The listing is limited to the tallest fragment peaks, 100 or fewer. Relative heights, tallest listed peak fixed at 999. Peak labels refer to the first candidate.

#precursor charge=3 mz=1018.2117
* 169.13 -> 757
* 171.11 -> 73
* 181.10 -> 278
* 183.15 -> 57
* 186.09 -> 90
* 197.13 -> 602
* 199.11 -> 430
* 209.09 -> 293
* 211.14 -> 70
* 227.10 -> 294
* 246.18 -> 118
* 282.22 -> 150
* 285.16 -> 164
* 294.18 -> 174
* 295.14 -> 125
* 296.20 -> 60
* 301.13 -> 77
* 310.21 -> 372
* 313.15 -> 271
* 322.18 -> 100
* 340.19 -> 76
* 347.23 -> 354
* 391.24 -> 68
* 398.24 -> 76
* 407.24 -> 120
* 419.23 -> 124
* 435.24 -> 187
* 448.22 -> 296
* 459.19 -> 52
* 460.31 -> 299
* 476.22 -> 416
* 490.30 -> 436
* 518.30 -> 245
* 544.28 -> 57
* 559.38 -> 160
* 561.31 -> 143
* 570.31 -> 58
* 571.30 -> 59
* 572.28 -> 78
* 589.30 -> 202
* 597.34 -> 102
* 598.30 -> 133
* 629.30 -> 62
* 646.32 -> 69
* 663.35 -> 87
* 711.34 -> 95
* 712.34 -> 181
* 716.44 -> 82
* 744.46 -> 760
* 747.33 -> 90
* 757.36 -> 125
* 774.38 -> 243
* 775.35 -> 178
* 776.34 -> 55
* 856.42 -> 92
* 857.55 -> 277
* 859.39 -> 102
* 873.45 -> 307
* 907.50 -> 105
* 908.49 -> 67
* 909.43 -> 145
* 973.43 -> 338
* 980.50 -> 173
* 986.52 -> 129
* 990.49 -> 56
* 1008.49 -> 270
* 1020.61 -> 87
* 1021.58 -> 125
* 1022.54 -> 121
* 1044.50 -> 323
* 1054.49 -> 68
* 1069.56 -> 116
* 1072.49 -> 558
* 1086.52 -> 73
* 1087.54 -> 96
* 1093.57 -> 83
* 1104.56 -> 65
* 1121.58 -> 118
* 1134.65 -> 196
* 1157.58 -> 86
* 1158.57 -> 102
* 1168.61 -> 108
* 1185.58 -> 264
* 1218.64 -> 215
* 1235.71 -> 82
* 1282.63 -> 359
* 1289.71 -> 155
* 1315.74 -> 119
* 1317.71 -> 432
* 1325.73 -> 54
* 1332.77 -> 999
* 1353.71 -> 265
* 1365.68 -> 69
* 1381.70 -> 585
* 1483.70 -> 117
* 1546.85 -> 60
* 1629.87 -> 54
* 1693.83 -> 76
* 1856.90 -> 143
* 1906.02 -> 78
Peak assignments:
- 1332.77: y_12
- 744.46: y_7
- 199.11: a_2
- 476.22: internal PTNY
- 310.21: internal IPV
- 347.23: y_3
- 460.31: y_4
- 448.22: internal NYIG
- 227.10: b_2
- 209.09: b_2-18
- 857.55: y_8
- 313.15: internal PTN
- 1008.49: b_19-17^2
- 1353.71: b_25^2
- 518.30: b_5-18
- 774.38: b_14-17^2
- 589.30: internal PTNYI
- 1134.65: y_10
- 435.24: internal PTVH
- 712.34: internal PTVHYN
- 285.16: internal GQV
- 559.38: y_5
- 598.30: internal PTVHY
- 295.14: internal PTN-18
- 419.23: b_4-18
- 1315.74: y_12-17
- 246.18: y_2
- 322.18: b_3-18
- 1020.61: y_9
- 1235.71: y_11
- 1906.02: y_18-64
- 398.24: internal IGQV
- 340.19: b_3
- 646.32: internal PTNYIG
Top hit: EPIPVLPTVHYNM(+15.99)GGVPTNYIGQVITVK (very likely)
Mods: oxidation on M13
Monoisotopic mass: 3051.6103 Da
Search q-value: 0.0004
Protein: succinate dehydrogenase (g.20517, A0A1B6EZ12)
Location: 59-86
Precursor neutral mass: 3051.613 Da

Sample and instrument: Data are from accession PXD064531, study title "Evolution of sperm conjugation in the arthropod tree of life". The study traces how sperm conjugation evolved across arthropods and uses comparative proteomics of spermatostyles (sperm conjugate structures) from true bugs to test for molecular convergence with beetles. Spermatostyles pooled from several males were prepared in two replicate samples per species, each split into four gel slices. Recorded for this sample: organism: Cuerna striata; material: spermatostyles (pooled from several males); extract: SDS-PAGE gel slice, in-gel tryptic digest; fraction: gel slice 3. Proteins were proteolysed with trypsin. These spectra were measured on Orbitrap Fusion Lumos.